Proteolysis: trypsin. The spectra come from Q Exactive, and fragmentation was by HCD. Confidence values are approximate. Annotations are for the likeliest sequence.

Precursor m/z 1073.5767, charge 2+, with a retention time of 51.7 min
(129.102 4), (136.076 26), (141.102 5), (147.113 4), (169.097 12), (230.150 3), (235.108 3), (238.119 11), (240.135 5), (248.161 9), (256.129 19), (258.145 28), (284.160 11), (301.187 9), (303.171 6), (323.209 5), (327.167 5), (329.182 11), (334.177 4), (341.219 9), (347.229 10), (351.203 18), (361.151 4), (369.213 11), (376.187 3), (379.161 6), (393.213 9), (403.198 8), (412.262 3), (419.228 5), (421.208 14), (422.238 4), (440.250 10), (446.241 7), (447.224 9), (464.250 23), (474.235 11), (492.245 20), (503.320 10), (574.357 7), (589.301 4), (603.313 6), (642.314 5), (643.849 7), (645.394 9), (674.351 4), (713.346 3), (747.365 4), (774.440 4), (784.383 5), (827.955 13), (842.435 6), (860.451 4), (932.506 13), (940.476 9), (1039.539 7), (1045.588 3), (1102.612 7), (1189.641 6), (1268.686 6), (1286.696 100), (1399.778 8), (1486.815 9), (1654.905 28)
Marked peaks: y1-H2O 129.102 | Y immonium 136.076 | int AP-CO 141.102 | y1 147.113 | int AP 169.097 | a3 230.150 | int YA 235.108 | int PAS-H2O 238.119 | b3-H2O 240.135 | y2 248.161 | int PAS 256.129 | b3 258.145 | int APAS 327.167 | int GLGT 329.182 | int GLY 334.177 | y3 347.229 | int PASL 369.213 | a4 393.213 | b4-H2O 403.198 | b4 421.208 | a5 464.250 | b5-H2O 474.235 | b5 492.245 | y5 503.320 | y6 574.357 | b6 589.301 | y14 2+ 643.849 | y7 645.394 | b8 747.365 | y8 774.440 | y18 2+ 827.955 | b9-H2O 842.435 | b9 860.451 | y10 932.506 | y11 1045.588 | y12 1102.612 | y13 1189.641 | y14-H2O 1268.686 | y14 1286.696 | y15 1399.778 | y16 1486.815 | y18 1654.905
First choice: SGLYAPASLPSGLGTEAAGVVTK (0.99)
Modified residues: none | Elemental formula: C95H156N24O32 | Calculated mass: 2145.1317 Da | Precursor mass error: +3.3 ppm | Matched intensity: 77% | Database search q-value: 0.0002 | Measured neutral mass: 2145.139 Da | Order not shown by the fragments: S1-L3, G14-T15, G19-V20